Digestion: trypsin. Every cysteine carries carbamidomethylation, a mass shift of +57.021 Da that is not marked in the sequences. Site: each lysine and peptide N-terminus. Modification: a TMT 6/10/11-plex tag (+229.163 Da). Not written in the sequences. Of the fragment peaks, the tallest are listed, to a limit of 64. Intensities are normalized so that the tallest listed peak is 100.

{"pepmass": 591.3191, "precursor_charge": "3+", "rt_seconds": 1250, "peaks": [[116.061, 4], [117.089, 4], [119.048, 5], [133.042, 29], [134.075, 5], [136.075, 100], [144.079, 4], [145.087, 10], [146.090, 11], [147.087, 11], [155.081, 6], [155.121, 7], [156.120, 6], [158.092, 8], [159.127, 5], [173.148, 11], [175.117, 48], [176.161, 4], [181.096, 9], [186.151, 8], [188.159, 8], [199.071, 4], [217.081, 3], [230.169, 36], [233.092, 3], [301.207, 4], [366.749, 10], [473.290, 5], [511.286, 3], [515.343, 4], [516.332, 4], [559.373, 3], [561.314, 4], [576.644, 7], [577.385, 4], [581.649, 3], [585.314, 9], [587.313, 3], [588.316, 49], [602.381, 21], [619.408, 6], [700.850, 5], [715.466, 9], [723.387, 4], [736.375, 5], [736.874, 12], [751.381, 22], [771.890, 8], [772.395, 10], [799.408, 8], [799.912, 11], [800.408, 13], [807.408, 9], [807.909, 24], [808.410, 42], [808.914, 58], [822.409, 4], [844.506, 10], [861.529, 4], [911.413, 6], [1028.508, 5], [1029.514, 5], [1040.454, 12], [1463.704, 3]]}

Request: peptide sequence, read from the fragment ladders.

The precursor appears at m/z 591.3191 with charge 3+; its neutral mass is 1770.935 Da.

y-ion series, C-terminus onward, starting at 19.018 (water plus a proton):
y1 175.117: +156.099 = R
y3 619.408: +444.291 = perhaps K(+229.16) + S (order unknown)
y5 861.529: +242.121 = perhaps E + L/I, or N + Q (order unknown)
Difference between MH+ and the last y ion: 910.41 = a stretch that the mass alone does not identify

b ladder, starting at 1.007 for a proton, read from the N-terminus:
b1 301.207: +300.200 = A with the terminal +229.16
b3 473.290: +172.083 = perhaps A + T (order unknown)
b4 588.316: +115.026 = D
b5 751.381: +163.065 = Y
b6 911.413: +160.032 = C(+57.02)
b7 1040.454: +129.041 = E

Across the two ladders, b 1040.454 to the complement of y 619.408: 113.09 = L/I

Reading, N- to C-terminus: A[172.083]DYCEL[444.291]R (unresolved stretches are given as masses). Read L as L or I.

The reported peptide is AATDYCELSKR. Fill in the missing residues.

172.083 = AT (calculated 172.085)
444.291 = SK(+229.16) (calculated 444.290)
The whole peptide comes to 1770.934 Da, against 1770.935 measured.

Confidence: high
Peak identities: immonium C(cam) = 133.042 | immonium Y = 136.075 | y(1)-NH3+ = 158.092 | y(1)+ = 175.117 | TD-H2O internal = 199.071 | TD internal = 217.081 | intact tag = 230.169 | b(1)+ = 301.207 | y(4)++ = 366.749 | b(3)+ = 473.290 | y(6)++ = 511.286 | y(2)-NH3+ = 515.343 | prec-H2O+++ = 585.314 | b(4)+ = 588.316 | y(3)-NH3+ = 602.381 | y(3)+ = 619.408 | y(9)++ = 700.850 | y(4)-NH3+ = 715.466 | a(5)+ = 723.387 | y(10)++ = 736.375 | b(5)+ = 751.381 | b(10)++ = 799.408 | b(10)++ 13C = 799.912 | b(10)++ 13C2 = 800.408 | y(5)-NH3+ = 844.506 | y(5)+ = 861.529 | b(6)+ = 911.413 | b(7)+ = 1040.454